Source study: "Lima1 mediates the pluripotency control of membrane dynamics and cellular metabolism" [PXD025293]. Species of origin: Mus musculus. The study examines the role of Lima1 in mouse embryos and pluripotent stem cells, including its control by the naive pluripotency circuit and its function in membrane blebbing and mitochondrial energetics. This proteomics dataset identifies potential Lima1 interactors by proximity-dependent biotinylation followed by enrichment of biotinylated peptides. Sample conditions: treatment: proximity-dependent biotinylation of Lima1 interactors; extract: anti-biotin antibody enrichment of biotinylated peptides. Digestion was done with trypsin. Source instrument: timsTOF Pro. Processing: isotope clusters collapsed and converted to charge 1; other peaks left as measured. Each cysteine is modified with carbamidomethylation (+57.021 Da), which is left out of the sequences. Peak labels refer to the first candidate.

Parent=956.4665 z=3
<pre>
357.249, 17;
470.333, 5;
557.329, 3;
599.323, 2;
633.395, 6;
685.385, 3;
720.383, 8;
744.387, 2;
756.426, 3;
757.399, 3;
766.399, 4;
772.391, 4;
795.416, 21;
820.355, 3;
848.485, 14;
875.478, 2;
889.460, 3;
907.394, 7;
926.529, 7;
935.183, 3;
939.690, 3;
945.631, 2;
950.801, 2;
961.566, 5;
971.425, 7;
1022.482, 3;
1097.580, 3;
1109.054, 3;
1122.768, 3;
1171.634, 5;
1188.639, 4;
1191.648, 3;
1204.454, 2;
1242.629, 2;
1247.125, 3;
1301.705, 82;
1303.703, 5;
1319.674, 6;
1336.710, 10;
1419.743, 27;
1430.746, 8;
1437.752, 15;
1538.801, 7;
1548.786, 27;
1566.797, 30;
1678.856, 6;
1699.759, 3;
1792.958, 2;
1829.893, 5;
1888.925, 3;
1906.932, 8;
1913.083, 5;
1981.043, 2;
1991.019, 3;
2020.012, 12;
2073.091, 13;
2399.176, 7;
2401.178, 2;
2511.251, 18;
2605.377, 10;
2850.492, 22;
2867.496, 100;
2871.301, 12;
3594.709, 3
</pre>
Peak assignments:
y6 820.355
y7 +S 907.394
y16++ 971.425
b6 557.329
b7 +Q 685.385
b8 +A 756.426
b10 +GI 926.529
b18-H2O 1829.893
p-NH3+++ 950.801
Suggested sequence: VISTGVQAGIPM[+15.9949]PCFTTALSFYDGYR
Conf.: 0.60